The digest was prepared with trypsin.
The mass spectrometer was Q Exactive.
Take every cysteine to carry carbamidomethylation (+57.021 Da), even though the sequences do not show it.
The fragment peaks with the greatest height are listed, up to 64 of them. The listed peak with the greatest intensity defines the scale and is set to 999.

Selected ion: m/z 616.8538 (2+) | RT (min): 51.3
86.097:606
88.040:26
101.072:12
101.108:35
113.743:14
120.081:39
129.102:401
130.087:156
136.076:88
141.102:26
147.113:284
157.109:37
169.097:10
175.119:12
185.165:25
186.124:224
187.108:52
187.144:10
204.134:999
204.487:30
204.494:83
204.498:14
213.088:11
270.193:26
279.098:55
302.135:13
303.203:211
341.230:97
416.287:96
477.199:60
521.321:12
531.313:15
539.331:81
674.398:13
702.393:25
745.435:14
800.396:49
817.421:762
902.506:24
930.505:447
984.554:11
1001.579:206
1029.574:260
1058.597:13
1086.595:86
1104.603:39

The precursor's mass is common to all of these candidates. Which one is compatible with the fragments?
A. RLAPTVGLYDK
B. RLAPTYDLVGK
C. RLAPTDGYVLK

Chosen: B (RLAPTYDLVGK). Series b and y, matched ions: 5 for A, 13 for B and 5 for C.

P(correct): 99%
Annotated peaks: L/I immonium = 86.10, D immonium = 88.04, K immonium = 101.11, y1-H2O = 129.10, y1-NH3 = 130.09, Y immonium = 136.08, internal-AP-CO = 141.10, y1 = 147.11, internal-AP = 169.10, y2-H2O = 186.12, y2-NH3 = 187.11, y2 = 204.13, b2 = 270.19, internal-YD = 279.10, y3 = 303.20, b3 = 341.23, y4 = 416.29, internal-PTYD = 477.20, b5-H2O = 521.32, y5 = 531.31, b5 = 539.33, a6 = 674.40, b6 = 702.39, b7-NH3 = 800.40, b7 = 817.42, a8 = 902.51, b8 = 930.51, a9 = 1001.58, b9 = 1029.57, y10-H2O = 1058.60, b10 = 1086.60